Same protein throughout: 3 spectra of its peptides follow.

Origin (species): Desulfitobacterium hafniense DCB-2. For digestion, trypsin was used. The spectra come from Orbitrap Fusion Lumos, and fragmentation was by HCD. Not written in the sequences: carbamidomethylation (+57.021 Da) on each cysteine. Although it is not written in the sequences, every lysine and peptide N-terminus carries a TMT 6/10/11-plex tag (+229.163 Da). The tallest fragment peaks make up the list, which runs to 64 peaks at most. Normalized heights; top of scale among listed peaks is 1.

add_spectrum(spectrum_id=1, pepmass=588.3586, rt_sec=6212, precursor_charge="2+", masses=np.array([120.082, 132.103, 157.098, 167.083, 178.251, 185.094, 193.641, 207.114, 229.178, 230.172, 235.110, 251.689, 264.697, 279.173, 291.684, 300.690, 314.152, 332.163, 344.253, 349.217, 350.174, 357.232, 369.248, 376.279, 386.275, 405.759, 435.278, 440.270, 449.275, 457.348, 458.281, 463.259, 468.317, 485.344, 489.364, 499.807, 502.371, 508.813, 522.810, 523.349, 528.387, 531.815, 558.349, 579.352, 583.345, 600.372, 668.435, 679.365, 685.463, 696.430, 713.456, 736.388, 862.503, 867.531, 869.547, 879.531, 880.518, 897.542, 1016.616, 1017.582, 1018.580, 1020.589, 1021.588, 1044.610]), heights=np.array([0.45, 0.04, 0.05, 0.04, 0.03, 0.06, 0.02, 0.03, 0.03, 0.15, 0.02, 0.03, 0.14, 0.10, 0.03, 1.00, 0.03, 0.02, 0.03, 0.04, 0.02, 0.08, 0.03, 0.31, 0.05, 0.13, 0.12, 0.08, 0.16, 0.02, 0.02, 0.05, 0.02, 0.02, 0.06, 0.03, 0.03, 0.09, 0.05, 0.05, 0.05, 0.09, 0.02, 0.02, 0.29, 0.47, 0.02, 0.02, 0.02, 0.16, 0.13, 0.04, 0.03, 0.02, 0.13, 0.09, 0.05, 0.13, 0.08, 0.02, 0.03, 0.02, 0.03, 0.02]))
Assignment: RVDIPSFL, probability 99%
Interpreted peaks: 600.372 b3+, 120.082 imm F, 583.345 b3-NH3+, 696.430 b4-NH3+, 449.275 b6++, 230.172 intact tag, 869.547 a6+, 897.542 b6+, 405.759 b5++, 713.456 b4+, 279.173 y2+, 879.531 b6-H2O+, 440.270 b6-H2O++, 357.232 b4++, 1016.616 a7+, 185.094 int(PS), 463.259 y4+, 386.275 b1+, 880.518 b6-NH3+, 157.098 int(PS-CO), 522.810 b7++, 167.083 int(PS-H2O), 132.103 y1+, 207.114 int(SF-CO), 314.152 int(PSF-H2O), 235.110 int(SF), 332.163 int(PSF), 485.344 b2+, 468.317 b2-NH3+, 1044.610 b7+, 579.352 parent-H2O++, 685.463 a4+, 457.348 a2+

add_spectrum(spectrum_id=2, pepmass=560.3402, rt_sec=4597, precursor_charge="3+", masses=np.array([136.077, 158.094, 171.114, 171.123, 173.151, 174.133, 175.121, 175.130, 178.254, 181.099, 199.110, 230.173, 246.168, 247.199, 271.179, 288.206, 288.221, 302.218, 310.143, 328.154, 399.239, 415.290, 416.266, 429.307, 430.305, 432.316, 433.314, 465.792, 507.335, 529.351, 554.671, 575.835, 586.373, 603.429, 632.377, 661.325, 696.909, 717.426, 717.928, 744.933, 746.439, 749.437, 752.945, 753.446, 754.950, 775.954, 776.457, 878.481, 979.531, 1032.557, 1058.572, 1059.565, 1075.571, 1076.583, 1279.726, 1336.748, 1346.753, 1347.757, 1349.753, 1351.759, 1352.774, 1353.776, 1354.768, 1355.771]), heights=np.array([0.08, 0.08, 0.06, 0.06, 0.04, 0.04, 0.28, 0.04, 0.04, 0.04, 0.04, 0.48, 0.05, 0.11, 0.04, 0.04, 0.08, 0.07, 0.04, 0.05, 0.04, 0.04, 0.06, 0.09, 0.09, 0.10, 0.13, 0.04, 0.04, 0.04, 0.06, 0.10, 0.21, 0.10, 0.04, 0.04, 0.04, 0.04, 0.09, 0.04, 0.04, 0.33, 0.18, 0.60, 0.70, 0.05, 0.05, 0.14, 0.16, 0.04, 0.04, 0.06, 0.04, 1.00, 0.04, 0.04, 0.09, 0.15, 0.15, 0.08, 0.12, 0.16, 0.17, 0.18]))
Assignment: KP[Oxidation]TEYGIQLR, probability 90%
Interpreted peaks: 230.173 intact tag, 749.437 y6+, 175.121 y1+, 586.373 y5+, 752.945 b9++, 979.531 y8+, 878.481 y7+, 575.835 b6++, 158.094 y1-NH3+, 136.077 imm Y, 416.266 y3+, 288.206 y2+, 271.179 y2-NH3+, 632.377 b7++, 399.239 y3-NH3+, 465.792 b4++, 529.351 y4+

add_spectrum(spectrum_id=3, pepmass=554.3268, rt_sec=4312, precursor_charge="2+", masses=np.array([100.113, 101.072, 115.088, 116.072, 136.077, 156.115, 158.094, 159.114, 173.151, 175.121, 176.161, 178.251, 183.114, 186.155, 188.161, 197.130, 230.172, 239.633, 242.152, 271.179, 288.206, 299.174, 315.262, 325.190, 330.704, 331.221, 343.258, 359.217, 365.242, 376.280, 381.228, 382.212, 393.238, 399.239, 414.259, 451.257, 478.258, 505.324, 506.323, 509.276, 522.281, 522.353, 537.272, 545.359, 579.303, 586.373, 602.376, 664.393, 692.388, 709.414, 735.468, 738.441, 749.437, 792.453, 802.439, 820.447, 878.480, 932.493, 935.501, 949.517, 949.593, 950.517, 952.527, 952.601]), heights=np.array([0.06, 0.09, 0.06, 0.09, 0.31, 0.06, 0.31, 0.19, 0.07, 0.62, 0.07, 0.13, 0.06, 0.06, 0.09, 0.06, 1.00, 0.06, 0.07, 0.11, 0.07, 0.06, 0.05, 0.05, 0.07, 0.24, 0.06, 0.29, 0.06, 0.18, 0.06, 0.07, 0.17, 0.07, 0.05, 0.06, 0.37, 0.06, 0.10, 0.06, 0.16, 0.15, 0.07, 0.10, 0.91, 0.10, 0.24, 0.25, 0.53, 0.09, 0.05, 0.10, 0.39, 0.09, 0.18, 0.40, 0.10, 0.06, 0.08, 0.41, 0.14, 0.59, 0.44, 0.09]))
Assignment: EYGIQLR, probability 99%
Interpreted peaks: 230.172 intact tag, 579.303 b3+, 175.121 y1+, 692.388 b4+, 820.447 b5+, 749.437 y6+, 136.077 imm Y, 158.094 y1-NH3+, 359.217 b1+, 664.393 a4+, 331.221 a1+, 802.439 b5-H2O+, 522.281 b2+, 271.179 y2-NH3+, 586.373 y5+, 101.072 imm Q, 792.453 a5+, 288.206 y2+, 399.239 y3-NH3+, 242.152 int(IQ), 299.174 int(GIQ)

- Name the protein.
  Small ribosomal subunit protein uS4 (rpsD, B8G1Z3).

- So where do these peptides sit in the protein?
  KPTEYGIQLR (50-59), EYGIQLR (53-59), RVDIPSFL (132-139).

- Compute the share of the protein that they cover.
  Coverage = 18/208 residues = 9%.